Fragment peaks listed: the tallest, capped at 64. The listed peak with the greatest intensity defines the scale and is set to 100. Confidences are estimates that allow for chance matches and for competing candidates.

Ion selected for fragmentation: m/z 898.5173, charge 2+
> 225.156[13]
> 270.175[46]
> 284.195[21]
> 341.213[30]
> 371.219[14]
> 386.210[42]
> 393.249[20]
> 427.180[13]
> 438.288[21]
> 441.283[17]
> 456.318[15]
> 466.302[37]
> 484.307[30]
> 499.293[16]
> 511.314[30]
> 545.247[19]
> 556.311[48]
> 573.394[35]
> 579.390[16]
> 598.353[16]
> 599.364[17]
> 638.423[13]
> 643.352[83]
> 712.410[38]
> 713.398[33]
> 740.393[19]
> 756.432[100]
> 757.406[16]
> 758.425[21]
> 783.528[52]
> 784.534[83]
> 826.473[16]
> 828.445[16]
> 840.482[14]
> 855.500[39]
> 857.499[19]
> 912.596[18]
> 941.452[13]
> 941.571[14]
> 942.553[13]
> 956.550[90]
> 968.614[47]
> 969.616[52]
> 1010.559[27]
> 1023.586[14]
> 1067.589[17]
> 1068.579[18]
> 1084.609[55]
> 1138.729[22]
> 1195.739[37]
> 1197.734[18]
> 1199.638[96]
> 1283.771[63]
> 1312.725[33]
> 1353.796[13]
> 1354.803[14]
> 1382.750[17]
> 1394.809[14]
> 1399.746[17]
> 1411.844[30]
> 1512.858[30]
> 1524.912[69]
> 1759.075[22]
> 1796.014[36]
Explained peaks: y3 386.21, y4 499.29, y5 556.31, y6 643.35, y7 756.43, y8 855.50, y9 956.55, y10 1084.61, y11 1199.64, y12 1312.73, y13 1399.75, y14 1512.86, b3 284.20, b5 484.31, b7 712.41, b8 840.48, y10-NH3 1067.59, y13-NH3 1382.75, b5-H2O 466.30, b6-H2O 579.39, b10-NH3 1023.59, a5 456.32, precursor 1796.01
Peptide: LGLLSLDQTVLSGINPR
Match probability: 99%
Alternatives: nothing close
Modifications: none
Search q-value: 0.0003
Species: Mus musculus
Precursor neutral mass: 1795.020 Da

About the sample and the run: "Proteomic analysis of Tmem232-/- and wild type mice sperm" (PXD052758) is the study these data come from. Organism(s): Mus musculus. Conditions of this sample: material: sperm from caudal epididymis; time: 8 weeks old; multiplexed genotypes: Tmem232 knockout and wild type. The protease here was trypsin. MS instrument: timsTOF Pro. Processing: isotope clusters collapsed and converted to charge 1; other peaks left as measured.